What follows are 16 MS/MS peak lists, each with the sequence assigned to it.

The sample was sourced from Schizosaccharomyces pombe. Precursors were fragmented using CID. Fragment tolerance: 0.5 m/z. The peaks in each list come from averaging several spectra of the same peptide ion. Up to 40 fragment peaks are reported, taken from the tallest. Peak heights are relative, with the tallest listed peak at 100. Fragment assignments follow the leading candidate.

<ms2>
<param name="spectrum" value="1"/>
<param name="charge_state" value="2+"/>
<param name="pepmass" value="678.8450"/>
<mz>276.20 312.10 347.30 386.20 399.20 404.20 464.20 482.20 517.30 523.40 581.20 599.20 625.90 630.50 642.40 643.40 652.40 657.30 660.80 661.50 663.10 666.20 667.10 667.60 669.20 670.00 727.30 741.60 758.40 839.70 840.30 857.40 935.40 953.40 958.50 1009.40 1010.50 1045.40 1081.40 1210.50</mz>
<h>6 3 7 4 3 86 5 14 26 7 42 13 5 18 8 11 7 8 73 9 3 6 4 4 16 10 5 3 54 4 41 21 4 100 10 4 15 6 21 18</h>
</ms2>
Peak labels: 276.20 is y2 | 312.10 is b3 | 347.30 is y3 | 386.20 is y4-H2O | 399.20 is b4 | 404.20 is y4 | 482.20 is b5-H2O | 517.30 is y5 | 523.40 is y10(2+) | 581.20 is b6-H2O | 599.20 is b6 | 630.50 is y6 | 727.30 is b7 | 758.40 is y7 | 840.30 is b8 | 857.40 is y8 | 935.40 is b9-H2O | 953.40 is b9 | 958.50 is y9 | 1010.50 is b10 | 1045.40 is y10 | 1081.40 is b11 | 1210.50 is b12
Sequence: C(pyrocam)PASTVQILGAEK
Confidence in the match: very high
PTMs: cyclised carbamidomethylation on C1

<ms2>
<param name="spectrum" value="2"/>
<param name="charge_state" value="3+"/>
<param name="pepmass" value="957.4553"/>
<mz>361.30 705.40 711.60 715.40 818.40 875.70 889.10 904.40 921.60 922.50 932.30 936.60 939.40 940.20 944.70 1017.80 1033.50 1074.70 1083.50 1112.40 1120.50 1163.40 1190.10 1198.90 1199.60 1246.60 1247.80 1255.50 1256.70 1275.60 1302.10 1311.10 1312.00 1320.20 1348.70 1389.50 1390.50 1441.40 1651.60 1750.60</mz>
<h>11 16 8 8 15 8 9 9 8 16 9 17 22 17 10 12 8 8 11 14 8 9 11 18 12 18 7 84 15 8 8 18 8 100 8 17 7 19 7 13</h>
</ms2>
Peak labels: 361.30 is y3 | 705.40 is y6 | 715.40 is y14(2+) | 818.40 is y7 | 875.70 is b16(2+) | 939.40 is b8 | 1017.80 is b20-H2O(2+) | 1033.50 is y10 | 1074.70 is b21-H2O(2+) | 1083.50 is b21(2+) or a10 | 1120.50 is y11 | 1163.40 is b22(2+) | 1190.10 is b23-H2O(2+) | 1198.90 is b23(2+) | 1246.60 is b24-H2O(2+) | 1255.50 is b24(2+) | 1311.10 is b25-H2O(2+) | 1320.20 is b25(2+) | 1348.70 is b26(2+) | 1441.40 is b13 | 1651.60 is b15 | 1750.60 is b16
Sequence: ELLSEYGFDGDNTPIVSGSALC(cam)ALEGR
Confidence in the match: high
PTMs: carbamidomethylation on C22

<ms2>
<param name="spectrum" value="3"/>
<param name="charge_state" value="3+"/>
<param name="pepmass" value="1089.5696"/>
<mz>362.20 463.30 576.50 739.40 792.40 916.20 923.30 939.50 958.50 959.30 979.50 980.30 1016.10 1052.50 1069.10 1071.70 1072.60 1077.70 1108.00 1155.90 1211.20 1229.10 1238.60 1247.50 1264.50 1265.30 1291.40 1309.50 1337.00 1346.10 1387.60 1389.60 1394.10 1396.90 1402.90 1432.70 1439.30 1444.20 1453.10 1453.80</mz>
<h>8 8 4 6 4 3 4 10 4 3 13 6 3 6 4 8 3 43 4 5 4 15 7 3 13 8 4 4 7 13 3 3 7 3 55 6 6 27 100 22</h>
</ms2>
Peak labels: 362.20 is y3 | 463.30 is y4 | 739.40 is y6 | 792.40 is y7-H2O | 939.50 is y8 | 979.50 is b18(2+) | 1052.50 is y9 | 1108.00 is b20(2+) | 1229.10 is b22(2+) | 1238.60 is y10 | 1264.50 is b23(2+) | 1346.10 is b24(2+) | 1402.90 is b25(2+) | 1444.20 is b26-H2O(2+) | 1453.10 is b26(2+)
Sequence: ADILLLDEPTNHLDVANIAWLEAYLTSQK
Confidence in the match: high
PTMs: none

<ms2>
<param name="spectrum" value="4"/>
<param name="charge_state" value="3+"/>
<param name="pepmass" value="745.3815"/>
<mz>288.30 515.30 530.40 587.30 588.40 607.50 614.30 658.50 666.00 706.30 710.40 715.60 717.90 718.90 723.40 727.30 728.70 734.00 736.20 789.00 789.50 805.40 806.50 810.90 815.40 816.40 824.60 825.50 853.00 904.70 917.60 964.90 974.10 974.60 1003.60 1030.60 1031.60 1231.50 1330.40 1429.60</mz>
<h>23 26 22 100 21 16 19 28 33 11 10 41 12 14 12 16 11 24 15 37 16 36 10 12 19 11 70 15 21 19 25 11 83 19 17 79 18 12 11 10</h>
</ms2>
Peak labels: 288.30 is y2 | 515.30 is b5 | 530.40 is y4 | 587.30 is y5 | 588.40 is y5 iso1 | 607.50 is b13-H2O(2+) | 614.30 is b6 | 658.50 is y6 | 666.00 is b14(2+) | 715.60 is b15(2+) | 789.00 is b16(2+) | 805.40 is y7 | 806.50 is y7 iso1 | 810.90 is y16(2+) | 815.40 is a9 or b17-H2O(2+) | 824.60 is b17(2+) | 853.00 is b18(2+) | 904.70 is y8 | 917.60 is b19(2+) | 974.10 is b20(2+) | 1003.60 is y9 | 1030.60 is b21(2+) | 1231.50 is b13 | 1429.60 is b15
Sequence: AQDAEVGDGTTSVVVFAGELLR
Confidence in the match: high
PTMs: none

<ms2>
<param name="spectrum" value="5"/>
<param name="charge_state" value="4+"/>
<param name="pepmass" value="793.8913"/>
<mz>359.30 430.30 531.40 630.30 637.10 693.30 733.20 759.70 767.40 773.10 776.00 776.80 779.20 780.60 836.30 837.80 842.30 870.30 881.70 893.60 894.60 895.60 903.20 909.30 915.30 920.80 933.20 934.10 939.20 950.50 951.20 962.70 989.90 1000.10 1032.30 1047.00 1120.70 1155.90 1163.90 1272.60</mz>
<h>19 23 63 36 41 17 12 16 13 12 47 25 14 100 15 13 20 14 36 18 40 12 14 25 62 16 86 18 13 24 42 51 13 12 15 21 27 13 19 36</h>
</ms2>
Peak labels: 359.30 is y3 | 430.30 is y4 | 531.40 is y5 | 630.30 is y6 | 637.10 is b12(2+) | 894.60 is y17(2+) | 933.20 is y9 | 934.10 is y9 iso1 | 951.20 is y18(2+) | 989.90 is b19(2+) | 1047.00 is b20(2+) | 1120.70 is b21(2+) | 1163.90 is b22(2+) | 1272.60 is b12
Sequence: EPADGTDFLVNLIDSPGHVDFSSEVTAALR
Confidence in the match: high
PTMs: none

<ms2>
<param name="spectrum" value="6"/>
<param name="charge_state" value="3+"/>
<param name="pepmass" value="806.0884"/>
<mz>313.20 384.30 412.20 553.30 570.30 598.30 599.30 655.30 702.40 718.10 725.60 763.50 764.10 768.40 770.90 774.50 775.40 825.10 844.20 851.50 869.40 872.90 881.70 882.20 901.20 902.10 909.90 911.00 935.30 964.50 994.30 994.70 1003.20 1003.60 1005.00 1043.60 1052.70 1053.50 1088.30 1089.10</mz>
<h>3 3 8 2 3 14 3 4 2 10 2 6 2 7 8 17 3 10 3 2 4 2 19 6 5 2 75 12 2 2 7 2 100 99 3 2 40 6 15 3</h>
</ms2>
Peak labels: 313.20 is b4 | 412.20 is b5 | 570.30 is a6 | 598.30 is b6 | 599.30 is b6 iso1 | 655.30 is b7 | 718.10 is y14(2+) | 768.40 is b8 | 774.50 is y15(2+) | 825.10 is y16(2+) | 851.50 is b9-H2O | 869.40 is b9 | 881.70 is y17(2+) | 909.90 is y18(2+) | 964.50 is b10-H2O | 1003.20 is y19(2+) | 1043.60 is y20-H2O(2+) | 1052.70 is y20(2+) | 1088.30 is y21(2+)
Sequence: GALAVWGLTIDDLGVASFHGTSTK
Confidence in the match: high
PTMs: none

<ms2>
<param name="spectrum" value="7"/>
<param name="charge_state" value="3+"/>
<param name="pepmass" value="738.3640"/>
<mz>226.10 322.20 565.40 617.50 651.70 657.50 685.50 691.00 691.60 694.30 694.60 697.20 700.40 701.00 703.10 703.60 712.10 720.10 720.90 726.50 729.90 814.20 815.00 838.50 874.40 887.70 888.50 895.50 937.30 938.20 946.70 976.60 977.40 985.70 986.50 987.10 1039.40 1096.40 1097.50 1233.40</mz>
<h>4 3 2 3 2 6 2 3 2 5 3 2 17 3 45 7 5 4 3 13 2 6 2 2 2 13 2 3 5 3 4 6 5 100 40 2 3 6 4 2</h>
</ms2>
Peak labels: 322.20 is y2 | 565.40 is y4 | 617.50 is y12(2+) | 657.50 is y18(3+) | 691.00 is y13(2+) | 700.40 is y19(3+) | 814.20 is y15(2+) | 838.50 is y7 | 887.70 is y16(2+) | 895.50 is y8 | 946.70 is b18(2+) | 976.60 is y18-H2O(2+) | 985.70 is y18(2+) | 1039.40 is y10 | 1096.40 is y11 | 1097.50 is y11 iso1 | 1233.40 is y12
Sequence: DKPVFFVFHGGSGSSVNEFR
Confidence in the match: very high
PTMs: none

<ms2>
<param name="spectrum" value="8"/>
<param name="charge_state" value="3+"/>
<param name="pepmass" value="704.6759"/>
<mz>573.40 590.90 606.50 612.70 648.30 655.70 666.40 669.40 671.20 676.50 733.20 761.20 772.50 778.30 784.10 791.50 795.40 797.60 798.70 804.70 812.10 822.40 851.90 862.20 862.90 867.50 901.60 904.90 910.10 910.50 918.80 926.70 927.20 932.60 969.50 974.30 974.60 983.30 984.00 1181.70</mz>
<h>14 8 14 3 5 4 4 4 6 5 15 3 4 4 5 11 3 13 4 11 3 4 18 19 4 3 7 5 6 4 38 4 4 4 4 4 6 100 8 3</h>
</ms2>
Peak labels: 590.90 is b10(2+) | 648.30 is y5 | 676.50 is b12(2+) | 733.20 is b13(2+) | 784.10 is y13(2+) | 797.60 is b14(2+) | 862.20 is b15(2+) | 918.80 is b16(2+) | 932.60 is y8 | 983.30 is y17(2+) or b17(2+)
Sequence: FLDGIYVSERGNIEELEE
Confidence in the match: very high
PTMs: none

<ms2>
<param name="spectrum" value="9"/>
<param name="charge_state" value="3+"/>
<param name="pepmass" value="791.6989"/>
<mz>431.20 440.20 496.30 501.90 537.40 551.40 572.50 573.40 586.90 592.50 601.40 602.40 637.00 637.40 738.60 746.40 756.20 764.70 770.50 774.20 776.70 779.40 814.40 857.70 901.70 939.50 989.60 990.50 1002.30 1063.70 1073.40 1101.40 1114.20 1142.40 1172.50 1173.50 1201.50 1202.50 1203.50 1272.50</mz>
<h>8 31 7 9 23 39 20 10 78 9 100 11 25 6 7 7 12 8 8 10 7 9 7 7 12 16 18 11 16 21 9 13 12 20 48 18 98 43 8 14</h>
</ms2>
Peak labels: 496.30 is y4 | 501.90 is b9(2+) | 551.40 is b10(2+) | 586.90 is b11(2+) | 601.40 is y10(2+) | 637.00 is y11(2+) | 746.40 is y6 | 776.70 is b14-H2O(2+) | 814.40 is b15(2+) | 857.70 is b16(2+) | 901.70 is y16(2+) | 939.50 is b17(2+) | 989.60 is y8 | 990.50 is y8 iso1 | 1002.30 is b9 | 1063.70 is b19(2+) | 1101.40 is b10 | 1114.20 is b20(2+) | 1172.50 is b11 | 1173.50 is b11 iso1 | 1201.50 is y10 | 1202.50 is y10 iso1 | 1272.50 is y11
Sequence: GHDYVPAFDVAPDWGSYTFTK
Confidence in the match: very high
PTMs: none

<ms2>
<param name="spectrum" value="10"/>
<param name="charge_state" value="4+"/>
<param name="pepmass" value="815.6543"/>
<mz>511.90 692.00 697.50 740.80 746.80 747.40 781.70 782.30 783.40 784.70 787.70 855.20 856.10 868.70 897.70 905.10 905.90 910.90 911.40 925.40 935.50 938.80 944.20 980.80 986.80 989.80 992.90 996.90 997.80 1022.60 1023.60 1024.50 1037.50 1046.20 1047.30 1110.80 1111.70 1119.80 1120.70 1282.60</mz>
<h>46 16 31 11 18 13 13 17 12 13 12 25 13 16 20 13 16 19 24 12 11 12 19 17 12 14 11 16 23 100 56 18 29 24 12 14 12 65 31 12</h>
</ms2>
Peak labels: 511.90 is y10(2+) | 697.50 is y6 | 787.70 is b17(2+) | 868.70 is y8 | 897.70 is b19(2+) | 925.40 is y9 | 944.20 is y29(3+) | 980.80 is b21-H2O(2+) | 989.80 is b21(2+) | 1022.60 is y10 | 1023.60 is y10 iso1 | 1046.20 is b22(2+) | 1110.80 is b23-H2O(2+) | 1119.80 is b23(2+) | 1282.60 is y12 or b27(2+)
Sequence: GILFVGSGVSGGEEGARYGPSLM(ox)PGGNPAAWPR
Confidence in the match: high
PTMs: oxidation on M23

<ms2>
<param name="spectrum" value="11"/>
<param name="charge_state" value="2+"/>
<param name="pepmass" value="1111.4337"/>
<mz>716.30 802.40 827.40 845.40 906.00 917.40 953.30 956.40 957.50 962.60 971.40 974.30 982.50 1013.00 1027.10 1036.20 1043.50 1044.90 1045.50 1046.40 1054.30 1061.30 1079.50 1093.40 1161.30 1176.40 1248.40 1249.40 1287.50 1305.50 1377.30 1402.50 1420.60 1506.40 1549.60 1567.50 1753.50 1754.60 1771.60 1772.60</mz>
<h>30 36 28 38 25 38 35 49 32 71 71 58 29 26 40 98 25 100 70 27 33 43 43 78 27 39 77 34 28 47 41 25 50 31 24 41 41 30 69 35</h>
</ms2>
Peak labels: 716.30 is b6 | 802.40 is y7 | 827.40 is b7-H2O | 845.40 is b7 | 906.00 is b16-H2O(2+) | 917.40 is y8 | 956.40 is b8-H2O | 957.50 is b8-H2O iso1 | 971.40 is b17(2+) | 974.30 is b8 | 982.50 is y17(2+) | 1043.50 is b9-H2O | 1044.90 is b18(2+) | 1061.30 is b9 | 1161.30 is y10 | 1176.40 is b10 | 1248.40 is y11 | 1249.40 is y11 iso1 | 1287.50 is b11-H2O | 1305.50 is b11 | 1377.30 is y12 | 1402.50 is b12-H2O | 1420.60 is b12 | 1506.40 is y13 | 1549.60 is b13-H2O | 1567.50 is b13 | 1771.60 is b15 | 1772.60 is b15 iso1
Sequence: EEAKEEEESDEDM(ox)GFGLFD
Confidence in the match: very high
PTMs: oxidation on M13

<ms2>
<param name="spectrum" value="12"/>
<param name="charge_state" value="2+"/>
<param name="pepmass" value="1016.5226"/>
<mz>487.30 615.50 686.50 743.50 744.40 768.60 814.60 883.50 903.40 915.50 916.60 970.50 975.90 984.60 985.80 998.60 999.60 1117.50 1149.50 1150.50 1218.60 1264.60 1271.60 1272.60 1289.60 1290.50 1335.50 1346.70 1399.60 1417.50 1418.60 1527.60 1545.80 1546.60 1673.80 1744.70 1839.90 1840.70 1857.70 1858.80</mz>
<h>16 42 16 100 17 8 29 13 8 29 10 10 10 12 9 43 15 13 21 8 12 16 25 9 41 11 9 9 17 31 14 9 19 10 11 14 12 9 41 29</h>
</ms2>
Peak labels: 487.30 is y4 | 615.50 is y5 | 686.50 is y6 | 743.50 is y7 | 744.40 is y7 iso1 | 768.60 is b7 | 814.60 is y8 | 883.50 is b8 | 903.40 is y17(2+) | 915.50 is y9 | 916.60 is y9 iso1 | 970.50 is b9 | 1117.50 is b10 | 1149.50 is y11 | 1150.50 is y11 iso1 | 1218.60 is b11 | 1264.60 is y12 | 1271.60 is b12-H2O | 1272.60 is b12-H2O iso1 | 1289.60 is b12 | 1290.50 is b12 iso1 | 1335.50 is y13 | 1346.70 is b13 | 1399.60 is b14-H2O | 1417.50 is b14 | 1418.60 is b14 iso1 | 1527.60 is b15-H2O | 1545.80 is b15 | 1673.80 is b16 | 1744.70 is b17 | 1839.90 is b18-H2O | 1857.70 is b18 | 1858.80 is b18 iso1
Sequence: IIILDEADSM(ox)TAGAQQALR
Confidence in the match: very high
PTMs: oxidation on M10

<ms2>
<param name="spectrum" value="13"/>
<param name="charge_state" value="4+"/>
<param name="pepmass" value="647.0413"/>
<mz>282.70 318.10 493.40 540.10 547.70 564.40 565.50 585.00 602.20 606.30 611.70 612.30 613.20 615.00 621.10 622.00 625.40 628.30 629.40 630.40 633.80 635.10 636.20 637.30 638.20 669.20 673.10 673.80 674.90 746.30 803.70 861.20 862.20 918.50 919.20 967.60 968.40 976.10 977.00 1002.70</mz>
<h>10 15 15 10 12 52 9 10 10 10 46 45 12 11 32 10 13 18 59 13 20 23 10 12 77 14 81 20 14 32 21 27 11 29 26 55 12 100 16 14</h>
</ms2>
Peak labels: 282.70 is b6(2+) | 493.40 is b5 | 564.40 is b6 | 565.50 is b6 iso1 | 612.30 is b12-H2O(2+) | 621.10 is b12(2+) | 629.40 is y11(2+) | 673.10 is y12(2+) | 746.30 is y13(2+) | 803.70 is y14(2+) | 861.20 is y15(2+) | 918.50 is y16(2+) | 976.10 is y17(2+) | 1002.70 is y18-H2O(2+)
Sequence: HLGGQAADDDNFSSLQLQGGDM(ox)HR
Confidence in the match: high
PTMs: oxidation on M22

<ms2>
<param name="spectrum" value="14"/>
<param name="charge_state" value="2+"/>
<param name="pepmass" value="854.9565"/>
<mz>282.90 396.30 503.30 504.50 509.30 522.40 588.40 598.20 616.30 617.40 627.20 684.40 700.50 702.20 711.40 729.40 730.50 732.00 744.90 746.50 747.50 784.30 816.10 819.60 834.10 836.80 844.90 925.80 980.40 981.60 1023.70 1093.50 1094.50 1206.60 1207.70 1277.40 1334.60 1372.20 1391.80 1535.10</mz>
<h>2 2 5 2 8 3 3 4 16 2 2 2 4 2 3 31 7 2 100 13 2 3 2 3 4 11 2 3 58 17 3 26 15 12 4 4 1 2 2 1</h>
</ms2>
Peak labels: 503.30 is b6 | 522.40 is y4 | 588.40 is a7 | 598.20 is b7-H2O | 616.30 is b7 | 617.40 is b7 iso1 | 711.40 is b8-H2O | 729.40 is b8 | 730.50 is b8 iso1 | 744.90 is y14(2+) | 784.30 is y6 | 980.40 is y8 | 981.60 is y8 iso1 | 1093.50 is y9 | 1094.50 is y9 iso1 | 1206.60 is y10 | 1207.70 is y10 iso1 | 1391.80 is y13
Sequence: GYPGGAILPVFDAIYR
Confidence in the match: very high
PTMs: none

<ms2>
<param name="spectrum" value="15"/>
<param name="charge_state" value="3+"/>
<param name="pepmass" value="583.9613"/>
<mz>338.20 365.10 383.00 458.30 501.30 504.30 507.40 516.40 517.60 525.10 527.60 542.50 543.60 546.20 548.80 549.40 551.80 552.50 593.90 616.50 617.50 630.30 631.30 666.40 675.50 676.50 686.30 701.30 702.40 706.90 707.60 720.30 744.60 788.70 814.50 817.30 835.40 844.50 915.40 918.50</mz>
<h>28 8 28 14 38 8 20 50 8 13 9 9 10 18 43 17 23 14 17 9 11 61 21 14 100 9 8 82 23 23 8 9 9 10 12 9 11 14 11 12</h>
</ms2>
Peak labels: 338.20 is y2 | 458.30 is y7(2+) | 501.30 is y3 | 516.40 is b10-H2O(2+) | 543.60 is y9(2+) | 551.80 is b11-H2O(2+) | 593.90 is y10(2+) | 616.50 is b12-H2O(2+) | 630.30 is y4 | 631.30 is y4 iso1 | 675.50 is y11(2+) | 701.30 is y5 | 702.40 is y5 iso1 | 706.90 is b13(2+) | 788.70 is b14(2+) | 814.50 is y6 | 835.40 is b8 | 915.40 is y7 | 918.50 is b9-H2O
Sequence: EASIYTGITLAEYYR
Confidence in the match: very high
PTMs: none

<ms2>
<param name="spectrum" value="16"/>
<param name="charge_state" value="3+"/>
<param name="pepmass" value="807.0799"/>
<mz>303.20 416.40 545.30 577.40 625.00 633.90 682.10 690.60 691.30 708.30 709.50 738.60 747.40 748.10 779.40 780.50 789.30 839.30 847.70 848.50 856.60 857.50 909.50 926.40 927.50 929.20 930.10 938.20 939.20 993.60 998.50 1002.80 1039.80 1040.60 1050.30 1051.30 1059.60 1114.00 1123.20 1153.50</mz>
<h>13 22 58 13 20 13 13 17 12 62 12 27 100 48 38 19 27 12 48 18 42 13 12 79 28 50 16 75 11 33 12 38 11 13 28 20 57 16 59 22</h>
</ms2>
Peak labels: 303.20 is y2 | 545.30 is y4 | 577.40 is b11(2+) or y9(2+) | 625.00 is b12-H2O(2+) or y10-H2O(2+) | 633.90 is b12(2+) or y10(2+) | 690.60 is y11(2+) | 691.30 is y5-NH3 or b13(2+) | 708.30 is y5 | 747.40 is b14(2+) or y12(2+) | 779.40 is y6 | 780.50 is y6 iso1 | 856.60 is b16(2+) | 926.40 is y7 | 927.50 is y7 iso1 | 938.20 is b17(2+) | 993.60 is b18-H2O(2+) | 1002.80 is b18(2+) | 1114.00 is b20-H2O(2+) | 1123.20 is b20(2+) | 1153.50 is b11 or y9
Sequence: HVNTGSDSELLLNIFAYELQR
Confidence in the match: very high
PTMs: none